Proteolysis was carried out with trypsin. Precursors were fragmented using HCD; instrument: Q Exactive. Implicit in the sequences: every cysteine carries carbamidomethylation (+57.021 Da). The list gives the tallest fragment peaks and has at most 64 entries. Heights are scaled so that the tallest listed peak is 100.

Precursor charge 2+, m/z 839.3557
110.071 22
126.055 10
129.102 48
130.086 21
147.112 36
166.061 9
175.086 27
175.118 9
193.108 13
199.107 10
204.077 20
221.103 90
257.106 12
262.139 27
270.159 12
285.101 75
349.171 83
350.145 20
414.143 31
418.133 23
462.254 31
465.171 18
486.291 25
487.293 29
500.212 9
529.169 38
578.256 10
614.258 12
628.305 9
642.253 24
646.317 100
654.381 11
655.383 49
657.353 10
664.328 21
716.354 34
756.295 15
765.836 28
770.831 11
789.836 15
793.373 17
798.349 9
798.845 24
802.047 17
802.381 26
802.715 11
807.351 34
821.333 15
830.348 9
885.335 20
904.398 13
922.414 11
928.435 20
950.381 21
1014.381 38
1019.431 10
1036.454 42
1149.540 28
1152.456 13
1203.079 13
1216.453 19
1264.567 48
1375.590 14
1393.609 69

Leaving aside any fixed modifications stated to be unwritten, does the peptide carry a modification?
Yes. Modification(s): oxidation on M1 and oxidation on W9.

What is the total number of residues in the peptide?
13 residues long.

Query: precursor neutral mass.
1676.697 Da, obtained as 2 × (m/z − 1.00728).

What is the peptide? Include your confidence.
- M(+15.99)HEDINEEW(+15.99)ISDK, 90%

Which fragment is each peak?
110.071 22 Imm-H
126.055 10 ?
129.102 48 y1-H2O
130.086 21 y1-NH3
147.112 36 y1
166.061 9 ?
175.086 27 ?
175.118 9 ?
193.108 13 ?
199.107 10 ?
204.077 20 ?
221.103 90 b2-CH4SO
257.106 12 a2
262.139 27 y2
270.159 12 ?
285.101 75 b2
349.171 83 y3
350.145 20 b3-CH4SO
414.143 31 b3
418.133 23 ?
462.254 31 y4
465.171 18 b4-CH4SO
486.291 25 ?
487.293 29 ?
500.212 9 ?
529.169 38 b4
578.256 10 b5-CH4SO
614.258 12 a5
628.305 9 ?
642.253 24 b5
646.317 100 y5-H2O
654.381 11 ?
655.383 49 ?
657.353 10 ?
664.328 21 y5
716.354 34 ?
756.295 15 b6
765.836 28 y12++
770.831 11 ?
789.836 15 ?
793.373 17 y6
798.349 9 ?
798.845 24 ?
802.047 17 ?
802.381 26 ?
802.715 11 ?
807.351 34 p-CH4SO++
821.333 15 ?
830.348 9 p-H2O++
885.335 20 b7
904.398 13 y7-H2O
922.414 11 y7
928.435 20 ?
950.381 21 b8-CH4SO
1014.381 38 b8
1019.431 10 y8-NH3
1036.454 42 y8
1149.540 28 y9
1152.456 13 b9-CH4SO
1203.079 13 ?
1216.453 19 b9
1264.567 48 y10
1375.590 14 y11-H2O
1393.609 69 y11

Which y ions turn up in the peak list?
y1, y2, y3, y4, y5, y6, y7, y8, y9, y10, y11 and y12.